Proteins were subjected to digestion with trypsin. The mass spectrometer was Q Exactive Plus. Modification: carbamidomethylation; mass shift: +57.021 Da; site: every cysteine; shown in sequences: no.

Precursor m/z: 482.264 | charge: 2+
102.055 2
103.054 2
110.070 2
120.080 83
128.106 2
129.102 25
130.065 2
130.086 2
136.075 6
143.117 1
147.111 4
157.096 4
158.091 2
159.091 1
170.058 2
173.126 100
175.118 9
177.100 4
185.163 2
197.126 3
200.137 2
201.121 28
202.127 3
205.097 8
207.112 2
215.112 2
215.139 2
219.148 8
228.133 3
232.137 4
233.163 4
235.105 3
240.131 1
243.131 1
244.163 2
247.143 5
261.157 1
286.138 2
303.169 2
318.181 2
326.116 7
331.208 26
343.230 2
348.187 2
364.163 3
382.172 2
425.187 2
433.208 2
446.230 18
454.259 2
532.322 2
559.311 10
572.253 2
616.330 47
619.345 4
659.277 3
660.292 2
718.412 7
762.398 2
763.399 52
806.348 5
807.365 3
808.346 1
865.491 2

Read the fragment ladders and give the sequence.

With a charge of 2+, the precursor at m/z 482.264 amounts to 962.513 Da as a neutral molecule.

From a start of water plus a proton (19.018), the y ions read from the C-terminal end:
y1 175.118: +156.100 = R
y2 232.137: +57.019 = G
y3 331.208: +99.071 = V
y4 446.230: +115.022 = D
y5 559.311: +113.081 = L/I
y6 616.330: +57.019 = G
y7 763.399: +147.069 = F
The last y ion falls 200.12 short of MH+, which corresponds to a gap that could be L/I + S, or T + V

b series, reading in from the N-terminus, initial value a proton (1.007):
b2 201.121: +200.114 = a gap that could be L/I + S, or T + V
b3 348.187: +147.066 = F

Putting the steps together: (200.114 Da)FGLDVGR. This is not a full sequence. Any L could be I.

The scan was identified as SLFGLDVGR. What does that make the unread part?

200.114: SL, 200.116 by calculation
The whole peptide comes to 962.519 Da, against 962.513 measured.

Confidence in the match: high
Interpreted peaks: 120.080: immonium F | 129.102: VG-CO internal | 157.096: VG internal | 158.091: y1-NH3 | 173.126: a2 | 175.118: y1 | 201.121: b2 | 215.112: y2-NH3 | 232.137: y2 | 233.163: LF-CO internal | 261.157: LF internal | 286.138: GLD internal | 331.208: y3 | 348.187: b3 | 446.230: y4 | 559.311: y5 | 616.330: y6 | 763.399: y7